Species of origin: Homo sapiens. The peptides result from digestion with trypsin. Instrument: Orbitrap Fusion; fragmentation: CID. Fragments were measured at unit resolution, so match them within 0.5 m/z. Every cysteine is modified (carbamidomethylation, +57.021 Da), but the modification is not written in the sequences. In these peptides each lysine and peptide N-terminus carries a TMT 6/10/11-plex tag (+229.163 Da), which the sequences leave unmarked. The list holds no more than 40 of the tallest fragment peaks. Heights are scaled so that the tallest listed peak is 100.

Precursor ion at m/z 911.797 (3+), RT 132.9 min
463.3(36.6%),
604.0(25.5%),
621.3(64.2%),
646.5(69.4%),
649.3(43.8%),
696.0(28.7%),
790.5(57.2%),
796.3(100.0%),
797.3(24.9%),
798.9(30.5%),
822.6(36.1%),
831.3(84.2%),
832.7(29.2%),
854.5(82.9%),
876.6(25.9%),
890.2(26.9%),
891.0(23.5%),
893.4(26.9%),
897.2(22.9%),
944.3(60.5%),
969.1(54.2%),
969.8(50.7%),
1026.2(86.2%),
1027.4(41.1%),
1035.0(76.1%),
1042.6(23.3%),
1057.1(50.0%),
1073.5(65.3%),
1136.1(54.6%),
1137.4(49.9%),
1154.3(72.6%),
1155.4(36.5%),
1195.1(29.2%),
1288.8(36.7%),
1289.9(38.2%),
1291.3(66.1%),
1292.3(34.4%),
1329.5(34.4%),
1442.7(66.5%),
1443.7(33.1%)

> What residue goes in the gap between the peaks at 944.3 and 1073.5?
gap=129.2; residue=glutamate (E); residue mass=129.0

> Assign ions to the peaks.
463.3  y2
621.3  b3
646.5  y9^2+
649.3  y4
790.5  b11^2+
796.3  y5
797.3  y5 isotope
831.3  b5 or y12^2+
854.5  b12^2+
893.4  y6-18
944.3  b6
969.8  b14^2+
1026.2  y7
1027.4  y7 isotope
1057.1  y16^2+
1073.5  b7
1136.1  b17^2+
1154.3  y8
1155.4  y8 isotope
1195.1  y18^2+
1291.3  y9
1292.3  y9 isotope
1329.5  b9
1442.7  b10
1443.7  b10 isotope

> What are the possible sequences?
DFEPILEQQIHQDDFGESK - 99%